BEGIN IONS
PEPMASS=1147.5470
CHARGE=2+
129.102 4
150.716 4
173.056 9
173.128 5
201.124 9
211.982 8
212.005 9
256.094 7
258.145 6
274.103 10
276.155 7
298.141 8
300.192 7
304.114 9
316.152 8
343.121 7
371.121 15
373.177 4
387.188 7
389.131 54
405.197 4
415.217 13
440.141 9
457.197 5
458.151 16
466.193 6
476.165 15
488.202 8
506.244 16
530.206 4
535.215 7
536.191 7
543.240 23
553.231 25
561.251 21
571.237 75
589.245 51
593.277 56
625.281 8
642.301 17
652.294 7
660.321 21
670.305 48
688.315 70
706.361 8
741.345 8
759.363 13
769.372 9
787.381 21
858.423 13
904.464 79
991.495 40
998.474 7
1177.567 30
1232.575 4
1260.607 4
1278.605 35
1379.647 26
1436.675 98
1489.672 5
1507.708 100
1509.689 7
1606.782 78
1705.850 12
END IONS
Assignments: 129.102 y1-H2O | 173.056 b2 | 173.128 int. SL-CO | 201.124 int. SL | 256.094 b3-H2O | 258.145 y2-H2O | 274.103 b3 | 276.155 y2 | 298.141 int. DSL-H2O | 300.192 int. SLV | 304.114 int. TDS | 316.152 int. DSL | 371.121 b4-H2O | 387.188 y3-H2O | 389.131 b4 | 405.197 y3 | 415.217 int. DSLV | 458.151 b5-H2O | 476.165 b5 | 506.244 y4 | 561.251 a6 | 571.237 b6-H2O | 589.245 b6 | 593.277 y5 | 660.321 a7 | 670.305 b7-H2O | 688.315 b7 | 706.361 y6 | 769.372 b8-H2O | 787.381 b8 | 858.423 b9 | 904.464 y8 | 991.495 y9 | 998.474 b11-H2O | 1177.567 y11 | 1278.605 y12 | 1379.647 y13 | 1436.675 y14 | 1507.708 y15 | 1606.782 y16 | 1705.850 y17
Match: N(+0.98)GTDSLVVAGTTGESPTLSTEEK - very high
Mods: deamidation on N1
Formula: C94H156N24O42
Precursor error: -0.6 ppm
Intensity explained: 85%
Protein: 4-hydroxy-tetrahydrodipicolinate synthase (dapA, Q04796)

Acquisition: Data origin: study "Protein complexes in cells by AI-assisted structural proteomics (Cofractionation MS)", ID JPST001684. Sample species: Bacillus subtilis subsp. subtilis str. 168. The sample: strain: 168. Digestion of the proteins employed trypsin. The instrument in this experiment was Q Exactive.